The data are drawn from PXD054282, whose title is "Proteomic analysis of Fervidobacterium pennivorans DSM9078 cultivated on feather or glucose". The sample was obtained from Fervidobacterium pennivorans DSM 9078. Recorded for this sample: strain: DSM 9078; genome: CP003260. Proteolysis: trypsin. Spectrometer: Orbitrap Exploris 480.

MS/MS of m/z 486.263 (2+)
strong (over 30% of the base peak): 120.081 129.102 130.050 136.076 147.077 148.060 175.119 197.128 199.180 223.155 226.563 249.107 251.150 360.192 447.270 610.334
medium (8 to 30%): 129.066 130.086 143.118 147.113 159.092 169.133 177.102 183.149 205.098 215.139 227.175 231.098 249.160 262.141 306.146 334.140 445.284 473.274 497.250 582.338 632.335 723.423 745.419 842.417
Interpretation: HIPVYITE
Confidence: high
Not ruled out: -
Modified residues: none
Chemical formula: C46H70N10O13
Theoretical neutral mass: 970.5124 Da
Intensity explained: 56%
Bonds covered: 5 of 7
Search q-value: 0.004
Taxon: Fervidobacterium pennivorans
Neutral mass: 970.511 Da
Cleavage: one end was not made by the enzyme
Stretches of unproven order: H1-I2, P3-V4
Fragment assignments: 130.050 y1-H2O, 136.076 imm(Y), 148.060 y1, 169.133 PV-CO internal, 197.128 PV internal, 215.139 IT internal, 223.155 a2, 231.098 y2-H2O, 249.107 y2, 251.150 b2, 360.192 PVY internal, 447.270 b4, 473.274 IPVY internal, 582.338 a5, 610.334 b5, 723.423 b6